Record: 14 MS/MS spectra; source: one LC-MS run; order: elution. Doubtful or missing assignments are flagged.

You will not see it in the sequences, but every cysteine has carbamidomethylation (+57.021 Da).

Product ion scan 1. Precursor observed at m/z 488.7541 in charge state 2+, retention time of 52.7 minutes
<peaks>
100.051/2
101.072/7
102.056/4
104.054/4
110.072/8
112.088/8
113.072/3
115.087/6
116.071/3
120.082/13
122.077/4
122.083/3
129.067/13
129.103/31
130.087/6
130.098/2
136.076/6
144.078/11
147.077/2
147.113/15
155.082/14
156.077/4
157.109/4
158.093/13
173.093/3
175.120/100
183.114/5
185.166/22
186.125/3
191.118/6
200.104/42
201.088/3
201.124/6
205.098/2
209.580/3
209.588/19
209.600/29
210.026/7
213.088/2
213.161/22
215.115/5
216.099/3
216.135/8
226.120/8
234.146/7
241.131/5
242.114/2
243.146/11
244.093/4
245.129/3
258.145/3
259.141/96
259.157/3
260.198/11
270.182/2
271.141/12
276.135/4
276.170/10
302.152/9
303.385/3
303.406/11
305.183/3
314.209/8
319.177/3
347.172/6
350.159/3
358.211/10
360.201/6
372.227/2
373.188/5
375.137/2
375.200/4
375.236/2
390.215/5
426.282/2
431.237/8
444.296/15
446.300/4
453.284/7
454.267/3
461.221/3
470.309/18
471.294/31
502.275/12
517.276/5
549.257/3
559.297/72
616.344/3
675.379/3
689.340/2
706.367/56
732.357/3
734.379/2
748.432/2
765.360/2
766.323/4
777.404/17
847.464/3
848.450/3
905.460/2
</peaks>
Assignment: AGAAFGAAGQR
Probability: 0.99
Assignments: 101.072 = a2, 112.088 = imm. R-NH3, 120.082 = imm. F, 129.067 = b2, 157.109 = y1-H2O, 158.093 = y1-NH3, 175.120 = y1, 200.104 = b3, 243.146 = a4, 271.141 = b4, 276.135 = AFG internal, 347.172 = GAAF internal, 360.201 = y3, 431.237 = y4, 502.275 = y5, 559.297 = y6, 689.340 = y7-NH3, 706.367 = y7, 777.404 = y8, 905.460 = y10

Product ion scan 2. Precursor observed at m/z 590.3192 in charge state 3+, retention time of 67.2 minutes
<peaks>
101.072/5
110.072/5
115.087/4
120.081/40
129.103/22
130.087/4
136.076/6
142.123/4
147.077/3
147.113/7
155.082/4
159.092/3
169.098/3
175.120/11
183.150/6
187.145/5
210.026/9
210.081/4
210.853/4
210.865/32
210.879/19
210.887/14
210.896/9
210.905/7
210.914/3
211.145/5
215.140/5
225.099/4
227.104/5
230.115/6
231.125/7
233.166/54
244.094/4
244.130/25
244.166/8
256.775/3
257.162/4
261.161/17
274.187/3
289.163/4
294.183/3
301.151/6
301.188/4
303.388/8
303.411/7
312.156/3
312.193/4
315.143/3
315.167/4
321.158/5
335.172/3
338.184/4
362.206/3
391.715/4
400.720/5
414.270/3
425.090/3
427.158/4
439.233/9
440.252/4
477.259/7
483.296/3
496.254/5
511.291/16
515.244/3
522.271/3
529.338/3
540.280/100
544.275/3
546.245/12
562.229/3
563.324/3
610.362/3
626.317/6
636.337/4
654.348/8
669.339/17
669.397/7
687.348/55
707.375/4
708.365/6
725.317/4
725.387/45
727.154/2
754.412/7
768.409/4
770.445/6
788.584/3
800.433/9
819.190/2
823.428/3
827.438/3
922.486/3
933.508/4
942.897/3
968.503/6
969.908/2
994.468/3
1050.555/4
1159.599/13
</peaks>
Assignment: ITQKHPEYTGPTLGPK picked at isotope +2
Probability: 0.60
Next best: ITQ(deam)KHPEYTGPTLGPK picked at isotope +1 0.30
A deamidated peptide is hard to tell from a heavier isotope of the unmodified one.
Assignments, taking the likeliest candidate: 101.072 = imm. Q, 110.072 = imm. H, 129.103 = y1-H2O, 130.087 = y1-NH3, 136.076 = imm. Y, 147.113 = y1, 187.145 = a2, 215.140 = b2, 244.166 = y2, 301.188 = y3, 414.270 = y4, 669.397 = y7, 770.445 = y8, 827.438 = y15++, 933.508 = y9, 1159.599 = y11

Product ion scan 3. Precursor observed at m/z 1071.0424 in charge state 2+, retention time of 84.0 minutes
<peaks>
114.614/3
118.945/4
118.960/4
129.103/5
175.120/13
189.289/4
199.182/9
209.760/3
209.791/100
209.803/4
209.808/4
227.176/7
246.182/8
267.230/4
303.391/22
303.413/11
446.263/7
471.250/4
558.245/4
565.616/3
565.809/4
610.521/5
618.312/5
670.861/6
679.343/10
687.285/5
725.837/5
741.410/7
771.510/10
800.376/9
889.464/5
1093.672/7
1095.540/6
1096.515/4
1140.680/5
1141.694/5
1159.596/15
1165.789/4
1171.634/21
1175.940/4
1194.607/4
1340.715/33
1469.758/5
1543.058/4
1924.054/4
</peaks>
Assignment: LIEDAEEPPKELSAGDAEVK picked at isotope +1
Probability: 0.90
Assignments: 129.103 = y1-H2O, 199.182 = a2, 227.176 = b2, 246.182 = y2, 446.263 = y4, 471.250 = b4, 618.312 = y6, 670.861 = y13++, 800.376 = b7, 889.464 = y9, 1340.715 = y13, 1469.758 = y14

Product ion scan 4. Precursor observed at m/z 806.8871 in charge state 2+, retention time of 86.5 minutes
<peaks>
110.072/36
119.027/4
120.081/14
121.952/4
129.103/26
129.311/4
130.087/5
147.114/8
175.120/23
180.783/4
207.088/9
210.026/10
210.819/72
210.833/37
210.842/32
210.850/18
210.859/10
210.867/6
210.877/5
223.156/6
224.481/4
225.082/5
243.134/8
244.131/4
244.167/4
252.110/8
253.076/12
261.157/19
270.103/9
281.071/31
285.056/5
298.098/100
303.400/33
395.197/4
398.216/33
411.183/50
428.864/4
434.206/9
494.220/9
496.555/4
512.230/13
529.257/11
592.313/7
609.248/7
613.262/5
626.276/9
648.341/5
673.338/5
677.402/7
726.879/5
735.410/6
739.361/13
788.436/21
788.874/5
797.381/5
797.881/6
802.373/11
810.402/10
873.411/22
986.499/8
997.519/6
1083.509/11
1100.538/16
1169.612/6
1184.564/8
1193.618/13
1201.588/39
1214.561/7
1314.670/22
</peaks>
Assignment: CHLTNIACLMHNK picked at isotope +1
Probability: 0.99
Assignments: 110.072 = imm. H, 129.103 = y1-H2O, 130.087 = y1-NH3, 147.114 = y1, 244.131 = y2-NH3, 252.110 = HN internal, 261.157 = y2, 270.103 = a2, 298.098 = b2, 398.216 = y3, 411.183 = b3, 494.220 = b4-H2O, 512.230 = b4, 529.257 = y4, 609.248 = b5-NH3, 626.276 = b5, 739.361 = b6, 797.381 = p-H2O++, 797.881 = p-H2O++ isotope, 802.373 = y6, 810.402 = b7, 873.411 = y7, 986.499 = y8, 1083.509 = b9, 1100.538 = y9, 1184.564 = y10-NH3, 1201.588 = y10, 1214.561 = b10, 1314.670 = y11

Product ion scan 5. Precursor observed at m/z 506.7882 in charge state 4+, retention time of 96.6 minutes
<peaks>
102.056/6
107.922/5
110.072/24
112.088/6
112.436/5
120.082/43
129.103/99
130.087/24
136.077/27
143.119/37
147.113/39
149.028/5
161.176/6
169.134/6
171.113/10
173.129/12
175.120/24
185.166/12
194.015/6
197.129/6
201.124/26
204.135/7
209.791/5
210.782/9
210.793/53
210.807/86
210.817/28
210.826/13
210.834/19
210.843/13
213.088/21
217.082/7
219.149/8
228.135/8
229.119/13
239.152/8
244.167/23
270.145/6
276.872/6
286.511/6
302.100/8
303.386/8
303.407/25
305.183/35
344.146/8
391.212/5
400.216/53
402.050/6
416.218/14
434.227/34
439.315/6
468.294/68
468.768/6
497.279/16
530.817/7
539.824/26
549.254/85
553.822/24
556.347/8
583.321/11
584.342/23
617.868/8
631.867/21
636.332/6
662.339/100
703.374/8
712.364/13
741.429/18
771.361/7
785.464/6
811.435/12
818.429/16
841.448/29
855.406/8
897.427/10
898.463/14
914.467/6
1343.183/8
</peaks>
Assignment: KQSLIQHTGLVGVIDEGTK picked at isotope +1
Probability: 0.99
Assignments: 102.056 = imm. E, 110.072 = imm. H, 129.103 = y1-H2O, 130.087 = y1-NH3, 147.113 = y1, 239.152 = b2-H2O, 302.100 = DEG internal, 305.183 = y3, 416.218 = y4-H2O, 434.227 = y4, 468.768 = b8++, 497.279 = b9++, 549.254 = y5, 553.822 = b10++, 631.867 = b12++, 662.339 = y6, 818.429 = y8

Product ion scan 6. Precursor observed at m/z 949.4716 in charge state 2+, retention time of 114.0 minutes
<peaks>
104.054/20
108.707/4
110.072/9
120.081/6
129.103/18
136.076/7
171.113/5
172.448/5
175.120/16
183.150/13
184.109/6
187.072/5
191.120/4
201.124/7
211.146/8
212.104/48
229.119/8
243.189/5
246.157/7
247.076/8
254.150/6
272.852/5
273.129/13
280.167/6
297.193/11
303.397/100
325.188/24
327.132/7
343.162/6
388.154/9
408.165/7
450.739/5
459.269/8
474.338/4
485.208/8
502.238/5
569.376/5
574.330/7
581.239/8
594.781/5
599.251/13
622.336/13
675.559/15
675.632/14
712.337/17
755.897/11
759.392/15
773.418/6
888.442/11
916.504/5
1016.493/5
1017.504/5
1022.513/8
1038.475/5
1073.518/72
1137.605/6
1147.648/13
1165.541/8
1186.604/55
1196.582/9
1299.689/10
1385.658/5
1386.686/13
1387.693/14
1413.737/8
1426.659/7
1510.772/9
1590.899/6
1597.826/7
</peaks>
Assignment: (fo)-IMDPNIIGQEHYNVAR
Probability: 0.85
Next best: other 0.15
Assignments: 104.054 = imm. M, 110.072 = imm. H, 136.076 = imm. Y, 171.113 = IG internal, 175.120 = y1, 184.109 = PN-CO internal, 212.104 = PN internal, 246.157 = y2, 247.076 = MD internal, 273.129 = b2, 325.188 = PNI internal, 327.132 = DPN internal, 388.154 = b3, 459.269 = y4, 485.208 = b4, 581.239 = b5-H2O, 599.251 = b5, 622.336 = y5, 712.337 = b6, 755.897 = y13++, 759.392 = y6, 888.442 = y7, 1016.493 = y8, 1017.504 = y8 isotope, 1073.518 = y9, 1186.604 = y10, 1299.689 = y11, 1413.737 = y12, 1510.772 = y13

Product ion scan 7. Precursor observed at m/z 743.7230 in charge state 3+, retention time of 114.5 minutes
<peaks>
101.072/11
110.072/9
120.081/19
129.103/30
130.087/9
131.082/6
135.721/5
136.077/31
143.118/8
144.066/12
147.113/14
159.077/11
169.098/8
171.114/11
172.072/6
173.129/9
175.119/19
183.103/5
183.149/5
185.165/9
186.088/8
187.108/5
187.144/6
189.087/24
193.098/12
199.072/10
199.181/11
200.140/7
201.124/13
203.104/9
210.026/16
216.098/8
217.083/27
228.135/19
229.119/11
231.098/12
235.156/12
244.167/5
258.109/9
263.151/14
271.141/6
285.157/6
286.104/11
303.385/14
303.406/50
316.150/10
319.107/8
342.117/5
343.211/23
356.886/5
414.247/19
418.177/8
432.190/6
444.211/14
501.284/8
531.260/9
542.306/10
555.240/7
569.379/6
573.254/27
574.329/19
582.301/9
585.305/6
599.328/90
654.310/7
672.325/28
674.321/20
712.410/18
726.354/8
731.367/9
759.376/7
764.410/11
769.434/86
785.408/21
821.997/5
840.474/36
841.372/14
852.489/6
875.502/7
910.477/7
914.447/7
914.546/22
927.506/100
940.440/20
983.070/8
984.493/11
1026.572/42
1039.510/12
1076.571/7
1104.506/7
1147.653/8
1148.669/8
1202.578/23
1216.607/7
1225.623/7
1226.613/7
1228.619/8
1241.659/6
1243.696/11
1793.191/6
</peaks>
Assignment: TDVQEVIM(ox)GNVVSAGLGQAPAR picked at isotope +1
Probability: 0.99
Assignments: 101.072 = imm. Q, 131.082 = SA-CO internal, 143.118 = GL-CO internal, 159.077 = SA internal, 169.098 = AP internal, 171.114 = GL internal, 172.072 = GN internal, 175.119 = y1, 186.088 = GQ internal, 187.108 = VS internal, 189.087 = a2, 199.072 = b2-H2O, 200.140 = VQ-CO internal, 201.124 = EV-CO internal, 216.098 = SAG internal, 217.083 = b2, 228.135 = VQ internal, 229.119 = EV internal, 258.109 = QE internal, 271.141 = GNV internal, 316.150 = b3, 319.107 = M(ox)GN internal, 343.211 = y3, 414.247 = y4, 418.177 = M(ox)GNV internal, 432.190 = IM(ox)GN internal, 444.211 = b4, 542.306 = y5, 555.240 = b5-H2O, 573.254 = b5, 582.301 = y6-NH3, 599.328 = y6, 654.310 = b6-H2O, 672.325 = b6, 712.410 = y7, 769.434 = y8, 785.408 = b7, 840.474 = y9, 910.477 = y10-NH3, 927.506 = y10, 1026.572 = y11, 1039.510 = b10-CH4SO, 1202.578 = b11

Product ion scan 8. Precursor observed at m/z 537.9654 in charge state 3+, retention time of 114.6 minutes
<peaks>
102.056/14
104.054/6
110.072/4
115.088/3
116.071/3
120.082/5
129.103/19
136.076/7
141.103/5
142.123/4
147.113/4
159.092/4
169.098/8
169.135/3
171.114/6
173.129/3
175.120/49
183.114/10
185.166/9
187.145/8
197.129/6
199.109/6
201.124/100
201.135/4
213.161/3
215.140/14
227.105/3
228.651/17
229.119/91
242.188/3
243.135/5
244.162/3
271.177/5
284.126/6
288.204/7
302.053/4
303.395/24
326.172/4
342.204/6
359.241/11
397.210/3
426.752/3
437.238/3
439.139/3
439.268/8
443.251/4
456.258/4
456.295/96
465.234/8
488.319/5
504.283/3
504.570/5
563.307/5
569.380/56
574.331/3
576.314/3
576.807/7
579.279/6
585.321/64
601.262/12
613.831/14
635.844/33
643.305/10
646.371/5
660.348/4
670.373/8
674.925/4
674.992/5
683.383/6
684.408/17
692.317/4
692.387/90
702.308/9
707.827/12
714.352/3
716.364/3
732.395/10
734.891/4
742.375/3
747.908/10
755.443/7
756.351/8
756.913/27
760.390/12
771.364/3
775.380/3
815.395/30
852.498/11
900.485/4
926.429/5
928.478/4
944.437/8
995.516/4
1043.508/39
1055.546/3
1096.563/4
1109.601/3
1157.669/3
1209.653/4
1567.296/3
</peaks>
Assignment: no reliable match

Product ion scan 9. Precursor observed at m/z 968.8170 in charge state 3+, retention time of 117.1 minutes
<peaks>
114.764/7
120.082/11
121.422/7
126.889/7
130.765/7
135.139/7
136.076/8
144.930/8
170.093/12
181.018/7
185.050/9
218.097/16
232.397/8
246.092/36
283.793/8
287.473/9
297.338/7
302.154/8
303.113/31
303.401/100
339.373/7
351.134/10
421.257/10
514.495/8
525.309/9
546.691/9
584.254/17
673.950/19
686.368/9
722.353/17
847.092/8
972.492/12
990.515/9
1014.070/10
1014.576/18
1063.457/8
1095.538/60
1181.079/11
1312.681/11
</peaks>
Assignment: NMGLQGIPPSAFYSEPNKHLGEDFVR picked at isotope +1
Probability: 0.60
Next best: other 0.40
Assignments: 120.082 = imm. F, 136.076 = imm. Y, 218.097 = a2, 246.092 = b2, 302.154 = MGL internal, 303.113 = b3, 421.257 = y3, 584.254 = b6-NH3, 722.353 = y6, 972.492 = y8, 1095.538 = y19++

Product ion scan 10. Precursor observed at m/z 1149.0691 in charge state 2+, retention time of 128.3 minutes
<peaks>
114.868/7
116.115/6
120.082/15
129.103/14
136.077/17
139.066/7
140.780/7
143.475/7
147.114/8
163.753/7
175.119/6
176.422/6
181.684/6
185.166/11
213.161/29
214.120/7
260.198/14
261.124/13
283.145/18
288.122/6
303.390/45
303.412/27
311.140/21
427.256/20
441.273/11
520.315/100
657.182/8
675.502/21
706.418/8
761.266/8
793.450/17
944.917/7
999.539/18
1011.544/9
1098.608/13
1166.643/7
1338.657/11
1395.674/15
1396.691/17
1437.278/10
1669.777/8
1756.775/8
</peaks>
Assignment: LVVDLSNCGPDDAFSSVPYIK picked at isotope +1
Probability: 0.99
Assignments: 120.082 = imm. F, 129.103 = y1-H2O, 136.077 = imm. Y, 147.114 = y1, 185.166 = a2, 213.161 = b2, 260.198 = y2, 261.124 = PY internal, 427.256 = b4, 520.315 = y4, 706.418 = y6, 793.450 = y7, 1011.544 = y9, 1338.657 = y12, 1395.674 = y13, 1669.777 = y15, 1756.775 = y16

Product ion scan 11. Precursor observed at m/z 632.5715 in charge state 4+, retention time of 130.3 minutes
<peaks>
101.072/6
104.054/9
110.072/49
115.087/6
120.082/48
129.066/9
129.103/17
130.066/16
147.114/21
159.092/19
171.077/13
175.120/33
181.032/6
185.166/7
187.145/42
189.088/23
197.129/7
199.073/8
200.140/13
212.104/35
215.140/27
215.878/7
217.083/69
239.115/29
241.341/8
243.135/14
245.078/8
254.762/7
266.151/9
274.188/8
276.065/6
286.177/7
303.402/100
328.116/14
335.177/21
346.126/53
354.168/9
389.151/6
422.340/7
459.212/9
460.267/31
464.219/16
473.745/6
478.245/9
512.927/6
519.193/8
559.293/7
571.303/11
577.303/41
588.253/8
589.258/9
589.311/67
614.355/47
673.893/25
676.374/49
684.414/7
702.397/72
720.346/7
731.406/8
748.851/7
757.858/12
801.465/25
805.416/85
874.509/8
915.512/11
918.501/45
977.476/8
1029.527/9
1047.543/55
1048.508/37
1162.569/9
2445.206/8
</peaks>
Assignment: HTASVIFFHGSGDTGPNVLEWVR picked at isotope +1
Probability: 0.90
Assignments: 110.072 = imm. H, 120.082 = imm. F, 159.092 = imm. W, 175.120 = y1, 239.115 = b2, 274.188 = y2, 460.267 = y3, 478.245 = b5-H2O, 571.303 = y4-H2O, 577.303 = y10-NH3++, 589.311 = y4, 702.397 = y5, 720.346 = b14-H2O++, 748.851 = b15-H2O++, 757.858 = b15++, 801.465 = y6, 915.512 = y7

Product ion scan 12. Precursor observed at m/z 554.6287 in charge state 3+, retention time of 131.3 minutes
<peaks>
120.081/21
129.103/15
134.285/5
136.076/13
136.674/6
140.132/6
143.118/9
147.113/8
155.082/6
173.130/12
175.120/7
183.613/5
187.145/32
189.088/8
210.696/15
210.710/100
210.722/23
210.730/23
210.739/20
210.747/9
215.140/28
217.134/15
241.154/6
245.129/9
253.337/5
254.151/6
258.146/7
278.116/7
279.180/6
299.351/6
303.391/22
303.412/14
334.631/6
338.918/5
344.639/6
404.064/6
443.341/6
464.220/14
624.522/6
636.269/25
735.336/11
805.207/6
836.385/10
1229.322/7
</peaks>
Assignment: TLLPFPGVTVGDMGEK picked at isotope +1
Probability: 0.90
Assignments: 120.081 = imm. F, 129.103 = y1-H2O, 147.113 = y1, 187.145 = a2, 215.140 = b2, 254.151 = PGV internal, 258.146 = y2-H2O, 464.220 = y4, 636.269 = y6, 735.336 = y7, 836.385 = y8

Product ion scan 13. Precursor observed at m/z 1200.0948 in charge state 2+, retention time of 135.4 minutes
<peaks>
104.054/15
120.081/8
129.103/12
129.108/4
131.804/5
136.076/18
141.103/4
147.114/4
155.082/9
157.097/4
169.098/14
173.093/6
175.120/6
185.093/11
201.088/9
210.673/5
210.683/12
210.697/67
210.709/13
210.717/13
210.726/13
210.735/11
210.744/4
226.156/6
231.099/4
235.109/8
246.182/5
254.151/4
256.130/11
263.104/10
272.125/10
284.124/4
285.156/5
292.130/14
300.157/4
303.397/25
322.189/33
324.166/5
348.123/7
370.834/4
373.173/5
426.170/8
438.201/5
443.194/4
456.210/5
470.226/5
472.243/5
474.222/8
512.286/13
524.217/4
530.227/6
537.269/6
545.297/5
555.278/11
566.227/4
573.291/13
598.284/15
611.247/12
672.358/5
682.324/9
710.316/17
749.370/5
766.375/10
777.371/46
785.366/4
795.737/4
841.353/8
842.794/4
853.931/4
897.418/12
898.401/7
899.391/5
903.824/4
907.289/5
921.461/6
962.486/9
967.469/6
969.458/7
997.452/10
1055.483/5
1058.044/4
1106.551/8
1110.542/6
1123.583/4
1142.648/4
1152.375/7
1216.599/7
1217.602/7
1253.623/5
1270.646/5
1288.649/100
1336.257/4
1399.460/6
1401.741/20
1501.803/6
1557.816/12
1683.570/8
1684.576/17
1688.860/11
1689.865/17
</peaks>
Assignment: DFYQGVMGVIPTQGKPWGDFR picked at isotope +1
Probability: 0.99
Assignments: 104.054 = imm. M, 120.081 = imm. F, 136.076 = imm. Y, 175.120 = y1, 235.109 = a2, 263.104 = b2, 285.156 = QGV internal, 322.189 = y2, 426.170 = b3, 512.286 = PTQGK internal, 611.247 = b5, 682.324 = a6, 710.316 = b6, 777.371 = y6, 841.353 = b7, 962.486 = y8, 969.458 = a9, 997.452 = b9, 1110.542 = b10, 1270.646 = y11-H2O, 1288.649 = y11, 1401.741 = y12, 1557.816 = y14, 1688.860 = y15, 1689.865 = y15 isotope

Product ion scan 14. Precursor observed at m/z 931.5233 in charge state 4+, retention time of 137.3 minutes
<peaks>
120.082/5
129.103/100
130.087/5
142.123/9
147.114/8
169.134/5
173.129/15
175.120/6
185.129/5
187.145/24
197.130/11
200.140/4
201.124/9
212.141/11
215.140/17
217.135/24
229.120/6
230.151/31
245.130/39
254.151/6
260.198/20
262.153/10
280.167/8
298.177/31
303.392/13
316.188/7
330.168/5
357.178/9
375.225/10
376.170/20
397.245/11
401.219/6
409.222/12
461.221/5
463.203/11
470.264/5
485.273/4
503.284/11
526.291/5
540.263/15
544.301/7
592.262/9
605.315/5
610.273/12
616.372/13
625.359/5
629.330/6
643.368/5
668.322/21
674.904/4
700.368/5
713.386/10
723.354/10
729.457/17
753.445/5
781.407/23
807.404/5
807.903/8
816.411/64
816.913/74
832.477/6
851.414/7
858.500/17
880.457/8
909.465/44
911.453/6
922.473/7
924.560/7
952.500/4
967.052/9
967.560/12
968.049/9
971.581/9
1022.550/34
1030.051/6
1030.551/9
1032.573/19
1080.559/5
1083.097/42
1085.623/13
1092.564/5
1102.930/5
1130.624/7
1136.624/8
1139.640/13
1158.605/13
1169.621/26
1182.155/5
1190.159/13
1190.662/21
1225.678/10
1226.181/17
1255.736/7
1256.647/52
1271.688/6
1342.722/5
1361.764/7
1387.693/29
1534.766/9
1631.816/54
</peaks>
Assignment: LTTVEVNDKTGIATLTMNRPPVNGLNLELLQDLK picked at isotope +2
Probability: 0.90
Assignments: 129.103 = y1-H2O, 130.087 = y1-NH3, 147.114 = y1, 187.145 = a2, 197.130 = b2-H2O, 215.140 = b2, 260.198 = y2, 298.177 = b3-H2O, 316.188 = b3, 330.168 = TVE internal, 357.178 = NLE internal, 375.225 = y3, 397.245 = b4-H2O, 470.264 = LNLE internal, 485.273 = y4-H2O, 503.284 = y4, 526.291 = b5-H2O, 544.301 = b5, 616.372 = y5, 625.359 = b6-H2O, 643.368 = b6, 713.386 = b14-H2O++, 729.457 = y6, 858.500 = y7, 967.052 = y17++, 967.560 = y17++ isotope, 971.581 = y8, 1030.051 = b19++, 1030.551 = b19++ isotope, 1032.573 = y18++, 1083.097 = y19++, 1085.623 = y9, 1102.930 = y30+++, 1130.624 = y20-H2O++, 1139.640 = y20++, 1158.605 = b11, 1190.159 = y21++, 1190.662 = y21++ isotope, 1225.678 = y22++, 1226.181 = y22++ isotope, 1255.736 = y11, 1271.688 = b12, 1342.722 = b13

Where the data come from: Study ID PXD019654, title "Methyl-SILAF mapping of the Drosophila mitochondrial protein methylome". Sample from Drosophila melanogaster. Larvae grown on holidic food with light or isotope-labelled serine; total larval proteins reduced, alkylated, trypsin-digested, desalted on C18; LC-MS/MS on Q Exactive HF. Digestion of the proteins employed trypsin. Ion dissociation was performed by HCD.